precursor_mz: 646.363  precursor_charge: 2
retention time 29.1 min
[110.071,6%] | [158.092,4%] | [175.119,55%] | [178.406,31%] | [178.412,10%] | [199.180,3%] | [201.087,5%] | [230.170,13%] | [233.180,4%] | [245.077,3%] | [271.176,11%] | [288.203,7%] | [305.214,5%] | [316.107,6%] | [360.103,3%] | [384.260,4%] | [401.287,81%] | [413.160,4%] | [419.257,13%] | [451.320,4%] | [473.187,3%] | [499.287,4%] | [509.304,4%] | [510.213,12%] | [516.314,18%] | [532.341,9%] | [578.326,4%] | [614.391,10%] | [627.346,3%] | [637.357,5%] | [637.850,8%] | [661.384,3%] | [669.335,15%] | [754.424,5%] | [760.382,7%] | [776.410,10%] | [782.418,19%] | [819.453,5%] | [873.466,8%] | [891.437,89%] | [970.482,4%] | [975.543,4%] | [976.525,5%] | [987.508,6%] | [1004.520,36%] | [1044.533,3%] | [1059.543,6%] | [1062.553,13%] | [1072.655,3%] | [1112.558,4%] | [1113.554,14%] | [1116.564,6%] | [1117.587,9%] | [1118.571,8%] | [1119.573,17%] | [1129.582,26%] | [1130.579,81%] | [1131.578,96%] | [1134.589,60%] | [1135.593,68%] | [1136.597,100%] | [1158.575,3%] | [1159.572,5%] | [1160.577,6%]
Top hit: [+304.2071]-NLDEDLIR (near certain, 98%)
Chemical formula: C49[13C]7H95N13[15N]2O19 | Bonds covered: 6 of 7 | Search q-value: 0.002 | Measured neutral mass: 1290.711 Da | Termini: one end was not made by the enzyme | Order not fixed by the main ion series: D3-E4
Fragment ions: 891.437 (b5) | 401.287 (y3) | 175.119 (y1) | 1004.520 (b6) | 516.314 (y4) | 419.257 (b1) | 271.176 (y2-17) | 776.410 (b4) | 532.341 (b2) | 637.850 (parent-17^2) | 873.466 (y7) | 288.203 (y2) | 760.382 (y6) | 305.214 (intact tag) | 976.525 (a6) | 637.357 (parent-18^2) | 384.260 (y3-17) | 499.287 (y4-17) | 158.092 (y1-17) | 627.346 (y5-18) | 360.103 (internal-DED) | 473.187 (internal-LDED)

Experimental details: Taxon: Homo sapiens. The sample: strain: HCT116; material: cell lysate; extract: soluble fraction after 48-58 °C heat gradient; multiplexed treatments: water control, O-acetyl-ADP-ribose, ADP-ribose, nicotinamide, NAD, AMP (1 mM each). The proteins had been digested by trypsin. The spectra come from Orbitrap Fusion Lumos, and fragmentation was by HCD.